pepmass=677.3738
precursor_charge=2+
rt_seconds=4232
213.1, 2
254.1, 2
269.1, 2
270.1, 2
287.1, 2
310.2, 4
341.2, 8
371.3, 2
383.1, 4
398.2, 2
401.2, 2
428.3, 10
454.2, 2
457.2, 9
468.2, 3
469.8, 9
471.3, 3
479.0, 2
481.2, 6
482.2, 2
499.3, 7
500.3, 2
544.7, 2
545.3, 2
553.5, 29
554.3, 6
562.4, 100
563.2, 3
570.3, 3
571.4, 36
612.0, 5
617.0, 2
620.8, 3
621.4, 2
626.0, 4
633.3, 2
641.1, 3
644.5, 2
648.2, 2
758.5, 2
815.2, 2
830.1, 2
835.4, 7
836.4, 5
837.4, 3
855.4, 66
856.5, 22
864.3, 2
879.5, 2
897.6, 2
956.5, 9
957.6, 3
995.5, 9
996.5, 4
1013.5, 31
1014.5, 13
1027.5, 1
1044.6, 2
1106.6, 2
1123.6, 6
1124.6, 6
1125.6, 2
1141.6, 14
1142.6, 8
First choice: LVQGTPTSLFYK [very high]
PTMs: none | Chemical formula: C64H100N14O18 | Theoretical neutral mass: 1352.7340 Da | Precursor mass error: -0.7 ppm | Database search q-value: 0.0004 | Protein match: Thioredoxin (trxA, Q600Q8) | Position in protein: 71-82 | Specificity: one end was not made by the enzyme
Labelled peaks: 213.1 -> b2 | 310.2 -> y2 | 341.2 -> b3 | 398.2 -> b4 | 428.3 -> y7++ | 457.2 -> y3 | 469.8 -> y8-H2O++ | 471.3 -> a5 | 481.2 -> b5-H2O | 499.3 -> b5 | 500.3 -> b5 isotope | 562.4 -> y10-H2O++ | 570.3 -> y4 | 571.4 -> y10++ | 620.8 -> y11++ | 855.4 -> y7 | 856.5 -> y7 isotope | 879.5 -> b9-H2O | 956.5 -> y8 | 957.6 -> y8 isotope | 995.5 -> y9-H2O | 1013.5 -> y9 | 1014.5 -> y9 isotope | 1044.6 -> b10 | 1123.6 -> y10-H2O | 1141.6 -> y10 | 1142.6 -> y10 isotope

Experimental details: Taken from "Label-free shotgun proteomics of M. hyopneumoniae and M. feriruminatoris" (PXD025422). Species listed for the study: Mesomycoplasma hyopneumoniae 232 and Mycoplasma feriruminatoris. Recorded for this sample: strain: 232; material: cells; medium: Hayflick medium without glucose with 0.5% sodium pyruvate; time: 48 h growth. Protease: trypsin. Fragmentation was carried out by CID, with LTQ Orbitrap Velos as the instrument. Fragments were measured at unit resolution, so match them within 0.5 m/z.